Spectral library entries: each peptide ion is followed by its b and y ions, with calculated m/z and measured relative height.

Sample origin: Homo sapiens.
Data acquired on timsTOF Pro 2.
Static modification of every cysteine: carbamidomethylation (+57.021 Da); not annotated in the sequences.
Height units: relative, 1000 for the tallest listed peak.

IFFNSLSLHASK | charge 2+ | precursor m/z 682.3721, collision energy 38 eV
(234.145,57) = y(2)
(261.160,1000) = b(2)
(408.228,611) = b(3)
(442.241,611) = y(4)
(642.357,513) = y(6)
(722.387,124) = b(6)
(755.441,285) = y(7)
(842.473,580) = y(8)
(956.516,767) = y(9)
(1059.562,197) = b(9)
(1103.584,306) = y(10)
(1250.653,228) = y(11)

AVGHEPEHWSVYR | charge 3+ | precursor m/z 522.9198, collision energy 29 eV
(338.182,572) = y(2)
(437.251,704) = y(3)
(494.236,386) = b(5)
(524.283,642) = y(4)
(537.262,303) = y(8)(2+)
(565.754,352) = b(10)(2+)
(591.289,435) = b(6)
(698.823,731) = y(11)(2+)
(710.362,600) = y(5)
(720.331,1000) = b(7)
(748.357,876) = y(12)(2+)
(847.421,193) = y(6)
(857.390,331) = b(8)
(1073.516,483) = y(8)
(1202.559,407) = y(9)

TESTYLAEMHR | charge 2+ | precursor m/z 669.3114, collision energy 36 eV
(231.098,200) = b(2)
(312.178,266) = y(2)
(318.130,516) = b(3)
(419.177,88) = b(4)
(443.218,759) = y(3)
(572.261,638) = y(4)
(643.298,800) = y(5)
(695.325,284) = b(6)
(756.382,1000) = y(6)
(919.445,644) = y(7)
(1020.493,144) = y(8)
(1107.525,213) = y(9)
(1236.568,156) = y(10)